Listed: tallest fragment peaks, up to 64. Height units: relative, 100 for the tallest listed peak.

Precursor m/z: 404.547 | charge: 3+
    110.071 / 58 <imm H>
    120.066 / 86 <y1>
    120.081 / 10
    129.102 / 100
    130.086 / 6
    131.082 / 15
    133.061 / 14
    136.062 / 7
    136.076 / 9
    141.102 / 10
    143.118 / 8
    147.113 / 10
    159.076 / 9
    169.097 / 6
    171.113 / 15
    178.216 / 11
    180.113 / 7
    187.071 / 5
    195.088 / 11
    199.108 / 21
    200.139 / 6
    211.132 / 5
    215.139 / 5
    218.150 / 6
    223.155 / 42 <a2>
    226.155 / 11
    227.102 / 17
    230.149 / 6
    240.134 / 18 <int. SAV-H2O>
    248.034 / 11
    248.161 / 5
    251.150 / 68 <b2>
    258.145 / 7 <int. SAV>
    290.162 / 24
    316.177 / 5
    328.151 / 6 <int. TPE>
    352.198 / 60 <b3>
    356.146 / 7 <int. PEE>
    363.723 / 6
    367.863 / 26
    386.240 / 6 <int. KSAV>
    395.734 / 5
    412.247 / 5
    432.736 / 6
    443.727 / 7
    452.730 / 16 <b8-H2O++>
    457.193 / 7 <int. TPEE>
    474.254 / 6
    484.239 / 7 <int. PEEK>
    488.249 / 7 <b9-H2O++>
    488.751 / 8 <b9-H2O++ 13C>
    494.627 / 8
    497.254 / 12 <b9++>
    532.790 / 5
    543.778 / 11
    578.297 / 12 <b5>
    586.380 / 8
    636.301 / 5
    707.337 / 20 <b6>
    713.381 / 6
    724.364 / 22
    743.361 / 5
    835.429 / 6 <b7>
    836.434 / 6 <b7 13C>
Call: HLTPEEKSAVT [99%]
Modifications: none
Chemical formula: C52H86N14O19
Theoretical neutral mass: 1210.6194 Da
Explained intensity: 47%
Bond coverage: 7 of 10
From protein: Hemoglobin subunit beta (HBB, P68871)
Neutral mass: 1210.619 Da
Residues whose order the peaks leave open: H1-L2, P4-E5, S8-A9

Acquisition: This one is from Homo sapiens. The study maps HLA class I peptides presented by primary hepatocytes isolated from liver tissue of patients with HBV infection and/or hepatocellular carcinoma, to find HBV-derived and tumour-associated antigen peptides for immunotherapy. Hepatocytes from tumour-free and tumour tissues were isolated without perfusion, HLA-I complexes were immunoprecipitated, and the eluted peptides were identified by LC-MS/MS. Experimental condition: extract: HLA-I bound peptides (immunoprecipitation). Digestion enzyme: none used. Mass spectrometer Orbitrap Fusion Lumos, fragmentation HCD.